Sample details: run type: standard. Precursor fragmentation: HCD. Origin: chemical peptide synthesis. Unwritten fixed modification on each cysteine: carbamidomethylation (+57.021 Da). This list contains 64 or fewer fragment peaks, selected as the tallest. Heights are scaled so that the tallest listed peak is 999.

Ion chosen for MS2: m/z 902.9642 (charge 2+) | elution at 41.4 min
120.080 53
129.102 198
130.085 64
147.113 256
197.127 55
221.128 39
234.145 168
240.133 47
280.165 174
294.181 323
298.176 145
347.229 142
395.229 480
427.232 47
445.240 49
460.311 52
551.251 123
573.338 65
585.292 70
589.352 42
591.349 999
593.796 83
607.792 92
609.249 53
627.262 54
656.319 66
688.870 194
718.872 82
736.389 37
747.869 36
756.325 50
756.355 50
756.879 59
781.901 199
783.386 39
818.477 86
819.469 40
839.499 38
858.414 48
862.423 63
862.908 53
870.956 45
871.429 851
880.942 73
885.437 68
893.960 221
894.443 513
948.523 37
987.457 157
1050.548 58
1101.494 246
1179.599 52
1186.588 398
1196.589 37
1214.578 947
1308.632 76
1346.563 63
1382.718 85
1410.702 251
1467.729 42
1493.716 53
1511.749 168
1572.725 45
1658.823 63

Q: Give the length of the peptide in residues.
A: 15 residues in total.

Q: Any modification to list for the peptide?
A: No, nothing to report.

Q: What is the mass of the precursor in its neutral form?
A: It is 1803.914 Da, since (m/z − 1.00728) × 2 gives that value.

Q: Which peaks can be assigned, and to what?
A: y1 147.113, y2 294.181, y3 395.229, y5 591.349, y7 818.477, y11++ 688.870, y13++ 781.901, b7 858.414, b8 987.457, b9 1101.494, b9++ 551.251, b10 1214.578, b10++ 607.792, b11++ 656.319, b12 1410.702, b13 1511.749, b14 1658.823, y1-H2O 129.102, y1-NH3 130.085, y5-H2O 573.338, b13-NH3++ 747.869, a10 1186.588, precursor-H2O++ 893.960, precursor-NH3++ 894.443, internal PV 197.127, internal PVT-H2O 280.165, internal PVT 298.176, imm(F) 120.080

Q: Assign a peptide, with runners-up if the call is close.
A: {"LEADRSWENIPVTFK": 0.99}

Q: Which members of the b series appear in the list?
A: b7, b8, b9, b10, b11, b12, b13 and b14.

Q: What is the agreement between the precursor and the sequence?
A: Computed m/z 902.9651, giving -0.9 ppm error.

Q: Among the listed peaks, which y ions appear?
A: y1, y2, y3, y5, y7, y11 and y13.